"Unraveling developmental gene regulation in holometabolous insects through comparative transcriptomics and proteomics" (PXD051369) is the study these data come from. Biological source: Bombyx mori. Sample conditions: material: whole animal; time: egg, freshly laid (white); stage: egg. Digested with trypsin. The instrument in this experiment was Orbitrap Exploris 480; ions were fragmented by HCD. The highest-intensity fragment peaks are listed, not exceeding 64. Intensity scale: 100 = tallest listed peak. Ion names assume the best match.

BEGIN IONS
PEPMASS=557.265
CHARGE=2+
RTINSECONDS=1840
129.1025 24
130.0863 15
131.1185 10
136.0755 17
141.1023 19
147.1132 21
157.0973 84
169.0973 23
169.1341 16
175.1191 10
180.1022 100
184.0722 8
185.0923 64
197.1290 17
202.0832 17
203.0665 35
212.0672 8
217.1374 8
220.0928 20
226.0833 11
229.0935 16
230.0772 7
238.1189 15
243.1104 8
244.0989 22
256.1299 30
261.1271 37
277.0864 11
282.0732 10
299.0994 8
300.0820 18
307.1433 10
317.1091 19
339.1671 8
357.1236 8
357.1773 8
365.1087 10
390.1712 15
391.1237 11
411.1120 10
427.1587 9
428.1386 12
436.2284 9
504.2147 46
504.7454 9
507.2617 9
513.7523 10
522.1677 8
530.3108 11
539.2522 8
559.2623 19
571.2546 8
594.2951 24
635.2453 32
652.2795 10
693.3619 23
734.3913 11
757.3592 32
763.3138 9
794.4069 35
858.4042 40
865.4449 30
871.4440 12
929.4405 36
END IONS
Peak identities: 147.1132: y1 +K, 507.2617: y4 +NM[+15.9949]V, 594.2951: y5 +S, 757.3592: y6 +Y, 858.4042: y7 +T, 929.4405: y8 +A, 513.7523: y9++ +P, 185.0923: b2 +SP, 256.1299: b3 +A, 357.1773: b4 +T, 129.1025: y1-H2O, 130.0863: y1-NH3, 693.3619: y6-CH4SO, 794.4069: y7-CH4SO, 865.4449: y8-CH4SO, 504.7454: y9-H2O++, 238.1189: b3-H2O, 339.1671: b4-H2O, 157.0973: a2, 136.0755: immonium Y
Best candidate: SPATYSNM[+15.9949]VK - secure
Calculated mass: 1112.5172 Da | Explained intensity: 42% | Bonds covered: 7 of 9 | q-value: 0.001 | Measured neutral mass: 1112.515 Da | Order not shown by the fragments: N7-V9